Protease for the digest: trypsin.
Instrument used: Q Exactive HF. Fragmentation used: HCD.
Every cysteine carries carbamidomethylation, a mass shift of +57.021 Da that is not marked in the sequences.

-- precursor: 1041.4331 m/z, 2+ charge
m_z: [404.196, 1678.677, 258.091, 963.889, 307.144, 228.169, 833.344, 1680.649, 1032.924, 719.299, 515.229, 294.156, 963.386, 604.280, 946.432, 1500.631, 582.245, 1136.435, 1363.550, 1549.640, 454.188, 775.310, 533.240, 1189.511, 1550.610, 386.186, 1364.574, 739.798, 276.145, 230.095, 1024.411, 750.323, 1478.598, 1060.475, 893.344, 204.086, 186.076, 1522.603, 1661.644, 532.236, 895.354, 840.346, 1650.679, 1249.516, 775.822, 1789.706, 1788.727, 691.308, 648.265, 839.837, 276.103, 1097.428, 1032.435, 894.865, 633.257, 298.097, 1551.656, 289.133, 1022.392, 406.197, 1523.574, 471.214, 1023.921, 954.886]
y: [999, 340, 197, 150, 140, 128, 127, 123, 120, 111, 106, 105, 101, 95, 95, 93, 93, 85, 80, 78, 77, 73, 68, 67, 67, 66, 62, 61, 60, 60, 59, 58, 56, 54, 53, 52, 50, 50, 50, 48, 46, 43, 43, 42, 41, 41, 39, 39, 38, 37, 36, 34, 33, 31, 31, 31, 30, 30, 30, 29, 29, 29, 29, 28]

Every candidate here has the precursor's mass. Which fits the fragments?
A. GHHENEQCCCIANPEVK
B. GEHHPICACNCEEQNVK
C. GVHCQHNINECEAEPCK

C, sequence GVHCQHNINECEAEPCK.

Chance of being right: 99%
Peak annotations:
ion	m/z
y3	404.20
b14	1678.68
int. PC	258.09
y15^2+ M+1	963.89
y2	307.14
b7	833.34
parent-17^2+	1032.92
b6	719.30
y4-18	515.23
b3	294.16
y15^2+	963.39
y5	604.28
b8	946.43
y12	1500.63
b5	582.25
y9	1136.44
y11	1363.55
b13	1549.64
b4	454.19
b13^2+	775.31
y4	533.24
b10	1189.51
y3-18	386.19
b12^2+	739.80
b3-18	276.15
int. PC-28	230.10
b12	1478.60
b9	1060.48
y7	893.34
b14-17	1661.64
b14^2+ M+1	840.35
a14	1650.68
y10	1249.52
y14	1788.73
a6	691.31
b14^2+	839.84
parent-18^2+	1032.44
y14^2+	894.87
int. HC	298.10
y2-18	289.13
y8	1022.39
y15-17^2+	954.89